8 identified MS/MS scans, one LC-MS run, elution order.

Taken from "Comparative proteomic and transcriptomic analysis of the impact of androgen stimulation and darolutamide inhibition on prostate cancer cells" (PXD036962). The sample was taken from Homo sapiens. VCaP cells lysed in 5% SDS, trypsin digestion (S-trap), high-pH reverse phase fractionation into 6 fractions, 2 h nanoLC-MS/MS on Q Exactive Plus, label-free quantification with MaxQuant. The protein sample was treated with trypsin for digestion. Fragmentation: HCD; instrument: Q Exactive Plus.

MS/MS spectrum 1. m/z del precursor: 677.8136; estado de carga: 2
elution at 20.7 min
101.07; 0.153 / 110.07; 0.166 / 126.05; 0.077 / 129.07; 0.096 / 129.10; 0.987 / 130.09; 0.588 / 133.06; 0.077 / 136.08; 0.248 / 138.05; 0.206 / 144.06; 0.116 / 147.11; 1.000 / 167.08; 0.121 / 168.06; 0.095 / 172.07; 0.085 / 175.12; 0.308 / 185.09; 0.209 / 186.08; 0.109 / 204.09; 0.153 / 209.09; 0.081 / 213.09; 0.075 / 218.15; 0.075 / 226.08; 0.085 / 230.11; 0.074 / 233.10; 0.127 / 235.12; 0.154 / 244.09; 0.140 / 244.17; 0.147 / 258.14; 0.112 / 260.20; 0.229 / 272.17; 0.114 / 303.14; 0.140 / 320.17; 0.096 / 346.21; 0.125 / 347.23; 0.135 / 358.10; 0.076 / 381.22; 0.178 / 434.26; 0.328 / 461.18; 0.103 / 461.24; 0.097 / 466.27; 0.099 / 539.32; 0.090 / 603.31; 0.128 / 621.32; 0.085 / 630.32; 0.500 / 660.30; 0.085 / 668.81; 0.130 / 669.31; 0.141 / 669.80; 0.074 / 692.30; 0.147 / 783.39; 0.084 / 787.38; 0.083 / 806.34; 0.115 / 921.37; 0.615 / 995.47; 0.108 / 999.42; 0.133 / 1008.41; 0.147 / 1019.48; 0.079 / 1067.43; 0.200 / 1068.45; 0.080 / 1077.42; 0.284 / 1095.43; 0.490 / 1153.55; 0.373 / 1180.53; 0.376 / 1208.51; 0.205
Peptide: YRNEENDSSLK (very high)
Protein: PWWP domain-containing protein 2A (PWWP2A, Q96N64)
Protein positions: 481-491
Species: Homo sapiens
Assigned peaks: y1 147.11; y2 260.20; y3 347.23; y4 434.26; b2 320.17; b5 692.30; b6 806.34; b7 921.37; b7++ 461.18; b8 1008.41; b9 1095.43; b10 1208.51; y1-H2O 129.10; y1-NH3 130.09; b2-NH3 303.14; b9-H2O 1077.42; a9 1067.43; a10 1180.53; prec-H2O++ 668.81; int NE-H2O 226.08; int NE 244.09; imm(Y) 136.08; prec-H2O++ M+1 669.31

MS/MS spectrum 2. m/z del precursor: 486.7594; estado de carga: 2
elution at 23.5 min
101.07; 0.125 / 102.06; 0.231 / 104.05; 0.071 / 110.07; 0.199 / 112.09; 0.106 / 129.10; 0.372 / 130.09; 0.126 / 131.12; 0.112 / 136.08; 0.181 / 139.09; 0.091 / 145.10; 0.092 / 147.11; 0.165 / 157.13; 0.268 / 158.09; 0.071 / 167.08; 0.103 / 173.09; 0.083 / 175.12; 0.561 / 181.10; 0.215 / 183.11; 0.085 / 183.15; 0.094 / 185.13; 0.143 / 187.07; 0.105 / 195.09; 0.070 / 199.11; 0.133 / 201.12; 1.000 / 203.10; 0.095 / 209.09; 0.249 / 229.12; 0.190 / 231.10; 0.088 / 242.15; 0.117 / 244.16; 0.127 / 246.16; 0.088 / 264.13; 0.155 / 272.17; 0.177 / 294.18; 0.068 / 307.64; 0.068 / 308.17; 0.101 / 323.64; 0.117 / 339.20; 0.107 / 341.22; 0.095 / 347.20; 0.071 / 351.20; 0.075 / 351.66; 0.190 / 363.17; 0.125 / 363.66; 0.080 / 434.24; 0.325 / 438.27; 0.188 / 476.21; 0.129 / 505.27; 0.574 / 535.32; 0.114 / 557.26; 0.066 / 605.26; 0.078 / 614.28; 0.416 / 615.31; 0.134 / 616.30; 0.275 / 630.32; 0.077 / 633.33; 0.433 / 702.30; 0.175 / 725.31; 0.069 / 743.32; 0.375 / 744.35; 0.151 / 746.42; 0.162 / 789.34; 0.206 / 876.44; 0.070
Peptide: EPIQASTAR (very high)
Protein: Transcription factor IIIB 90 kDa subunit (BRF1, Q92994)
Protein positions: 514-522
Species: Homo sapiens
Assigned peaks: y1 175.12; y2 246.16; y3 347.20; y4 434.24; y5 505.27; y6 633.33; y7 746.42; y1-NH3 158.09; y6-NH3 616.30; y6-H2O++ 308.17; b2-H2O 209.09; a1 102.06; a2 199.11; int PIQ 339.20; imm(Q) 101.07; imm(R-NH3) 112.09

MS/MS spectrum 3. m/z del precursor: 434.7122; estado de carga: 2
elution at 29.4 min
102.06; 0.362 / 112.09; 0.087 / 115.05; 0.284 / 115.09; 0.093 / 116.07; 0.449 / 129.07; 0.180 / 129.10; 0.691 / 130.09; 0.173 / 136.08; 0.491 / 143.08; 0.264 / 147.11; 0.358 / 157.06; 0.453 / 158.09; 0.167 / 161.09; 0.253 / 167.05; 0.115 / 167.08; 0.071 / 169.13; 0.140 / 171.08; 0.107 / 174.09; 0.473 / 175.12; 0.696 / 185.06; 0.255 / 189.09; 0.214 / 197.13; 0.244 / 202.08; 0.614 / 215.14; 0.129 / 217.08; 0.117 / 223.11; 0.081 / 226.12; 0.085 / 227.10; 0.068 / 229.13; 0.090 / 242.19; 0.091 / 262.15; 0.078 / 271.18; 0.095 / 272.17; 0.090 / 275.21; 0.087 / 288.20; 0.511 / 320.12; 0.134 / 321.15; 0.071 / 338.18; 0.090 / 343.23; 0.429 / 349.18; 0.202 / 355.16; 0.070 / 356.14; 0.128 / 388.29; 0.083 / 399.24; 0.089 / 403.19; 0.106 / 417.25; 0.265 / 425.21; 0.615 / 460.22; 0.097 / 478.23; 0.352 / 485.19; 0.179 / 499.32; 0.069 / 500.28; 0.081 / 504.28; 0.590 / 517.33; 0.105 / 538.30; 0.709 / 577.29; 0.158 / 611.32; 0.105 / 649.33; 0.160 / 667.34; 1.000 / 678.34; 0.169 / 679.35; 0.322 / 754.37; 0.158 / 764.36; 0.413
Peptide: NSELSYR (very high)
Protein: Small G protein signaling modulator 3 (SGSM3, Q96HU1)
Protein positions: 136-142
Species: Homo sapiens
Assigned peaks: y1 175.12; y2 338.18; y3 425.21; y4 538.30; y5 667.34; y6 754.37; b2 202.08; y1-NH3 158.09; y2-NH3 321.15; y5-H2O 649.33; b2-NH3 185.06; a2 174.09; imm(E) 102.06; imm(R-NH3) 112.09; imm(Y) 136.08

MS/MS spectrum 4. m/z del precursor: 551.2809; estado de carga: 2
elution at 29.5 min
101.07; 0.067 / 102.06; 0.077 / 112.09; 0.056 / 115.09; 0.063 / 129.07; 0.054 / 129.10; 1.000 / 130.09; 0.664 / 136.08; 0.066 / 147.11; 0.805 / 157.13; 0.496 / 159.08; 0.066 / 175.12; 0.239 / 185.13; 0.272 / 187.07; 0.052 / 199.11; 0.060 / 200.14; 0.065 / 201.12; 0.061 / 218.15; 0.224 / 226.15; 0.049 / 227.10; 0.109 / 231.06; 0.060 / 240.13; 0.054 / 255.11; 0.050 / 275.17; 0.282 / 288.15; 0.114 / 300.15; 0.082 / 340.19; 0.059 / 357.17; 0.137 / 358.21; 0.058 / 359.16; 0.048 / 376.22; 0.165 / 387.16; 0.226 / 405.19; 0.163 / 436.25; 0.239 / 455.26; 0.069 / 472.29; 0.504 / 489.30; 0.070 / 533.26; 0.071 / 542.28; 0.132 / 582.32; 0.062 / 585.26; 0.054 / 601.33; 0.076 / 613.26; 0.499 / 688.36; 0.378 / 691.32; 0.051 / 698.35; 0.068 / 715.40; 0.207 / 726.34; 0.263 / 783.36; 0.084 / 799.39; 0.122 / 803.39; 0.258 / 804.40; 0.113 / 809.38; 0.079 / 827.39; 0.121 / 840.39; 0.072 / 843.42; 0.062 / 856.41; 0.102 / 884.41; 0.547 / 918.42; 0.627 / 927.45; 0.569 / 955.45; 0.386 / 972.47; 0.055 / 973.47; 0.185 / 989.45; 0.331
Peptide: QVEQGPSTGAK (high)
Protein: Proline-rich protein 23D1 (PRR23D1, E9PI22)
Protein positions: 39-49
Species: Homo sapiens
Assigned peaks: y1 147.11; y2 218.15; y3 275.17; y4 376.22; b7 726.34; b8 827.39; b9 884.41; b10 955.45; y1-H2O 129.10; y1-NH3 130.09; y2-NH3 201.12; y4-H2O 358.21; y9-H2O 856.41; b8-H2O 809.38; a1 101.07; a2 200.14; a7 698.35; a8 799.39; a10 927.45; prec-H2O++ 542.28; imm(E) 102.06

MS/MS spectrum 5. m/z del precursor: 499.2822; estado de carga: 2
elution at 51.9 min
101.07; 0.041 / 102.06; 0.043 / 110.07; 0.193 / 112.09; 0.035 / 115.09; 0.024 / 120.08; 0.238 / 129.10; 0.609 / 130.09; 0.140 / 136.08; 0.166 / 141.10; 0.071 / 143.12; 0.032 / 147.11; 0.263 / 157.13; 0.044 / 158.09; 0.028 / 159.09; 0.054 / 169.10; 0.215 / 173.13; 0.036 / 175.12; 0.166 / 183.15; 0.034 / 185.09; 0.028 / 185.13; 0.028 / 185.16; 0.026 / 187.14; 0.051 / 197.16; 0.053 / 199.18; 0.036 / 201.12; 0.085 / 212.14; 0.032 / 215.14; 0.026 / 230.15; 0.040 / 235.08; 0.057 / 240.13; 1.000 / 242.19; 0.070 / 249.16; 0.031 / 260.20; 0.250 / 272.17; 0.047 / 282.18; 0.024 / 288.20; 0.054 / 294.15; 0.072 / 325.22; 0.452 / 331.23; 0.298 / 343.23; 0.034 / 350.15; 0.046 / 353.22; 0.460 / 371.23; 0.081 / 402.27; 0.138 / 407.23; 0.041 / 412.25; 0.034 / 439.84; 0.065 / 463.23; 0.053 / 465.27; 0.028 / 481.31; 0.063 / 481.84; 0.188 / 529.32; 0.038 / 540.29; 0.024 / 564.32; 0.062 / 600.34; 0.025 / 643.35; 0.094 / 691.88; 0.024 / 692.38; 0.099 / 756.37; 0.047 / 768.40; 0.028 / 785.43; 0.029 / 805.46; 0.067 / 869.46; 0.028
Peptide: KLYWLM(+15.99)K (high)
Protein: Leucyl-cystinyl aminopeptidase (LNPEP, Q9UIQ6)
Protein positions: 905-911
Species: Homo sapiens
Assigned peaks: y1 147.11; y2 294.15; y3 407.23; y5 756.37; y6 869.46; b2 242.19; y1-H2O 129.10; y1-NH3 130.09; y2-CH4SO 230.15; y3-CH4SO 343.23; y5-CH4SO 692.38; y6-CH4SO 805.46; imm(Y) 136.08; imm(W) 159.09

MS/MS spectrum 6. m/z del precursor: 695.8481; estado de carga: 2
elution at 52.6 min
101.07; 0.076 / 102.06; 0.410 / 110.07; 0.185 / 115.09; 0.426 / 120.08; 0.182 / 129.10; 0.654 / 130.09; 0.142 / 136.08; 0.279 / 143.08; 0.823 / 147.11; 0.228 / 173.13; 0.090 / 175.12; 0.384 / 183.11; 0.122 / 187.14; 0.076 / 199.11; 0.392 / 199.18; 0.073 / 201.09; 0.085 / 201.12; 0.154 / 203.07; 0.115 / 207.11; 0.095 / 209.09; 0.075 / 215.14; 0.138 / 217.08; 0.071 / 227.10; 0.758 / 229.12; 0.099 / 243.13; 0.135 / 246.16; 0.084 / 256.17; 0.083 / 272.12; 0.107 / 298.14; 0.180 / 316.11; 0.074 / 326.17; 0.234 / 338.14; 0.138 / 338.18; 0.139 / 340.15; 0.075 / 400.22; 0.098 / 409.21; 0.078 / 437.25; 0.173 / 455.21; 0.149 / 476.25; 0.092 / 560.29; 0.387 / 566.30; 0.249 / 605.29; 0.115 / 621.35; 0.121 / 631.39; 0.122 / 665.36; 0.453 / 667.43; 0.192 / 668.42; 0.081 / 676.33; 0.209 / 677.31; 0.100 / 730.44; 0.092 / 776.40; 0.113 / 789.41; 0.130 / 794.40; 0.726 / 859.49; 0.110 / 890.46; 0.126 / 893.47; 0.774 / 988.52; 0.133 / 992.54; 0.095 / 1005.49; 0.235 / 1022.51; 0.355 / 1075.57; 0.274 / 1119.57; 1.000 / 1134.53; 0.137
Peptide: AAEPEVEVEVYR (very high)
Protein: Uncharacterized protein KIAA0930 (KIAA0930, Q6ICG6)
Protein positions: 73-84
Species: Homo sapiens
Assigned peaks: y1 175.12; y2 338.18; y3 437.25; y4 566.30; y5 665.36; y6 794.40; y7 893.47; y8 1022.51; y9 1119.57; y9++ 560.29; b2 143.08; b3 272.12; y6-H2O 776.40; y8-NH3 1005.49; a2 115.09; int EP-CO 199.11; int AE 201.09; int EV-CO 201.12; int EP-H2O 209.09; int EP 227.10; int EV 229.12; int AEP 298.14; int PEV 326.17; int EPEV 455.21; imm(E) 102.06; imm(Y) 136.08
Probable co-eluting peptide: AALEDTLAETEAR/2 at m/z 695.35, with y2 246.16; b3 256.17; y4 476.25; y5 605.29; y6 676.33; y7 789.41; y8 890.46; y10 1134.53

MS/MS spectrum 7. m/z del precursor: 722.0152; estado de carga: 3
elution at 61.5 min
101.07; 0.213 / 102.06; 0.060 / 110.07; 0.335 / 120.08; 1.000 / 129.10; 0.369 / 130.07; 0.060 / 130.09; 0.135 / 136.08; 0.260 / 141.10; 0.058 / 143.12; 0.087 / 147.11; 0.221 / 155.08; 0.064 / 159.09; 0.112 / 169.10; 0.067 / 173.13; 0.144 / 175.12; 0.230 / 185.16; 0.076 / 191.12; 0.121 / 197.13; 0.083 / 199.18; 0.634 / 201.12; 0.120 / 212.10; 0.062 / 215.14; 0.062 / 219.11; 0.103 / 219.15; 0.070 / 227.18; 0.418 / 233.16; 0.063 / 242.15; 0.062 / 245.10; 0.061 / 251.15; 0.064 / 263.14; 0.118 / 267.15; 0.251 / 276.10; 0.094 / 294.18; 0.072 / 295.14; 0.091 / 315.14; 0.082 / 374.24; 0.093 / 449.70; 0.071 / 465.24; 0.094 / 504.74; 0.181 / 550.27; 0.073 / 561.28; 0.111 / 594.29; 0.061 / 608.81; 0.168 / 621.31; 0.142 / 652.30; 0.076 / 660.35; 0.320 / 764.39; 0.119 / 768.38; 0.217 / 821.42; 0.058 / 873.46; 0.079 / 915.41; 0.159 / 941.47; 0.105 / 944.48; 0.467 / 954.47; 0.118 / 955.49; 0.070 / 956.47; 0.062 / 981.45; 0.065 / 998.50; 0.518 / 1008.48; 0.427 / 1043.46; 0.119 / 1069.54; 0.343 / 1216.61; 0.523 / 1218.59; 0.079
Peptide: LNHNAAFM(+15.99)QIPM(+15.99)GLEGNFK (very high)
Protein: Elongation factor G, mitochondrial (GFM1, Q96RP9)
Protein positions: 194-212
Species: Homo sapiens
Assigned peaks: y1 147.11; y2 294.18; y4 465.24; y5 594.29; y7 764.39; y9 1008.48; y9++ 504.74; b5 550.27; b6 621.31; b7 768.38; b8 915.41; b9 1043.46; y1-H2O 129.10; y1-NH3 130.09; y9-CH4SO 944.48; b8-NH3++ 449.70; imm(Q) 101.07; imm(E) 102.06; imm(H) 110.07; imm(F) 120.08

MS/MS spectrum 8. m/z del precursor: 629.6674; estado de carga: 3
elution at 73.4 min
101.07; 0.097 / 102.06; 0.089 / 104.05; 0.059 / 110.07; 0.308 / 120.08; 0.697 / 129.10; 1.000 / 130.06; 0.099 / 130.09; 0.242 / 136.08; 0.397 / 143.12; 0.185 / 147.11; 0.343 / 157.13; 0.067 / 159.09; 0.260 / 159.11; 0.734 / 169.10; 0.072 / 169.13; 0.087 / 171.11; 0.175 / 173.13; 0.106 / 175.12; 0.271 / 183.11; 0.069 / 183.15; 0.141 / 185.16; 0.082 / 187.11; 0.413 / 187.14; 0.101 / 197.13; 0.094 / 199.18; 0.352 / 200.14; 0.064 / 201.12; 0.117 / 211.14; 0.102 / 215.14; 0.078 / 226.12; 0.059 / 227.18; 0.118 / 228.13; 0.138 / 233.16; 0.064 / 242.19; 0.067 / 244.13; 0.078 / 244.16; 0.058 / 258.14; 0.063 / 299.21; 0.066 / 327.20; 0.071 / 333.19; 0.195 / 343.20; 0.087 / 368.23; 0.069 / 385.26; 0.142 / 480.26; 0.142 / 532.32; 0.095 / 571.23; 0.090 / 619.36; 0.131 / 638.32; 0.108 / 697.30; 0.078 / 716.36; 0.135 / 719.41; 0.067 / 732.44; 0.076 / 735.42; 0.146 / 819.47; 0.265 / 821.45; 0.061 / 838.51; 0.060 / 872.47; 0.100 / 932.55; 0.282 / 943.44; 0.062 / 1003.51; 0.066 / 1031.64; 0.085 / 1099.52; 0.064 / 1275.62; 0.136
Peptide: SVVGIGVSGQMHGVVFWK (very high)
Protein: Sedoheptulokinase (SHPK, Q9UHJ6)
Protein positions: 83-100
Species: Homo sapiens
Assigned peaks: y1 147.11; y2 333.19; y3 480.26; y6 735.42; y7 872.47; y8 1003.51; y11 1275.62; y11++ 638.32; y13++ 716.36; b2 187.11; b4 343.20; y1-H2O 129.10; y1-NH3 130.09; b2-H2O 169.10; a2 159.11; int GI-CO 143.12; int GI 171.11; int GVS-H2O 226.12; int GIG 228.13; int GVS 244.13; int VGIG 327.20; imm(Q) 101.07; imm(M) 104.05; imm(H) 110.07; imm(F) 120.08; imm(W) 159.09